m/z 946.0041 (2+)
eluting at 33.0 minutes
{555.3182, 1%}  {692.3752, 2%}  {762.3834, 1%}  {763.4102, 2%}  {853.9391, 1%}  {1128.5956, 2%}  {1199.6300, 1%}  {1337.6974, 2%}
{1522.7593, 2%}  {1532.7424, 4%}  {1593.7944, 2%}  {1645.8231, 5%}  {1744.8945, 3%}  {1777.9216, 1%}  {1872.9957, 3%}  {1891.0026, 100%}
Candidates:
1) IAIAADHAGYEYKEIVK, probability 99%
Formula: C87H135N21O26
Calculated mass: 1889.9887 Da
Precursor error: +2.6 ppm
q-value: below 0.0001
Taxon: Chryseobacterium nematophagum
Order taken from the database: A5-D6, G9-E14
Peak labels: precursor+ 1891.0026 | b15+ 1645.8231 | b14+ 1532.7424 | b16+ 1744.8945 | y14+ 1593.7944 | b8+ 763.4102 | y9+ 1128.5956 | y13+ 1522.7593 | b7+ 692.3752 | y10+ 1199.6300 | b6+ 555.3182 | y16+ 1777.9216 | y15++ 853.9391

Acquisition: The sample analysed here came from Chryseobacterium nematophagum. Sample details: material: culture supernatant (secreted proteins); time: overnight culture; extract: TCA precipitation. The peptides result from digestion with trypsin. The data come from timsTOF HT.